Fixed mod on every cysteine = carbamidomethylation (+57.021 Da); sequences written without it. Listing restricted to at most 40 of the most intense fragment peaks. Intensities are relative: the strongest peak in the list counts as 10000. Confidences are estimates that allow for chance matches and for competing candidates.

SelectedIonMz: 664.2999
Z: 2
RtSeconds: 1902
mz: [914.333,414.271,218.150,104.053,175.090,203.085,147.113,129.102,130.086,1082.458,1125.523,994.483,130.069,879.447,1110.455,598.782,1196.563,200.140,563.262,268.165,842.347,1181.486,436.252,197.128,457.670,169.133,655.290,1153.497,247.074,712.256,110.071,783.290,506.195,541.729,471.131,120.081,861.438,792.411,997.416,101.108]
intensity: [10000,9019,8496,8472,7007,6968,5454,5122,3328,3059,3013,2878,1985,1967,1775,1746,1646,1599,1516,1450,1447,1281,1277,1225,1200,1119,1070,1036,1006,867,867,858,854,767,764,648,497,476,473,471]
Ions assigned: 147.113 y1 +K, 218.150 y2 +A, 414.271 y4 +PV, 792.411 y7 +LQD[Cation:Na], 879.447 y8 +S, 994.483 y9 +D, 1125.523 y10 +M, 563.262 y10^2+, 1196.563 y11 +A, 598.782 y11^2+, 203.085 b2 +MA, 914.333 b8, 1110.455 b10 +PV, 1181.486 b11 +A, 129.102 y1-H2O, 130.086 y1-NH3, 200.140 y2-H2O, 861.438 y8-H2O, 175.090 a2, 1082.458 a10, 1153.497 a11, 655.290 parent-H2O^2+, 169.133 internal-PV-CO, 197.128 internal-PV, 247.074 internal-MD, 268.165 internal-PVA, 101.108 imm K, 104.053 imm M
Sequence: MAMDSLQDPVAK + a sodium ion in place of a proton (+21.982 Da) (site open) (90%)
Source protein: Soluble lytic murein transglycosylase SdpA (sdpA, A0A0H3C7P1)
Protein's organism: Caulobacter vibrioides

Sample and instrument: Organism: Caulobacter vibrioides. Proteins were digested with trypsin. Instrument = Q Exactive Plus; fragmentation = HCD.